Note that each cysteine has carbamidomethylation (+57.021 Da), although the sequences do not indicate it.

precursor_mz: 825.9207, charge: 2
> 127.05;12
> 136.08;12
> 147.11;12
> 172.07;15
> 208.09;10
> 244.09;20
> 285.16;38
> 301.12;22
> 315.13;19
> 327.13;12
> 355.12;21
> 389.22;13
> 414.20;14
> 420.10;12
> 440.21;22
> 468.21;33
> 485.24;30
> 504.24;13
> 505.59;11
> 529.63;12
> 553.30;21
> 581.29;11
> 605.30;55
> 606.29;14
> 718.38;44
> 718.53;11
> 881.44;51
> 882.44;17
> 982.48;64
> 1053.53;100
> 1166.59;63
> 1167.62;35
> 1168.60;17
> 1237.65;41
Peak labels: 147.11 y1, 389.22 y3, 504.24 y4, 605.30 y5, 718.38 y6, 881.44 y7, 982.48 y8, 1053.53 y9, 1166.59 y10, 1237.65 y11, 285.16 b3, 414.20 b4, 485.24 b5, 468.21 b5-NH3, 581.29 b6-NH3, 172.07 int(GN), 244.09 int(NE), 301.12 int(GNE), 315.13 int(NEA), 136.08 immonium Y
First choice: LGNEALATYITDQNK
P(correct): 0.99
Elemental formula: C71H115N19O26; Calculated monoisotopic mass: 1649.8261 Da; Share of listed intensity explained: 75%; From protein: feruloyl esterase (AO090001000143, Q2UP23); Position in protein: 202-216; Organism: Aspergillus oryzae

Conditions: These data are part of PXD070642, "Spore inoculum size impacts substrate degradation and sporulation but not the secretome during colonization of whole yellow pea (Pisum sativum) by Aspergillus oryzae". Species in the dataset: Lathyrus oleraceus and Aspergillus oryzae RIB40. The protease used was trypsin. The measurements were made on Orbitrap Exploris 480.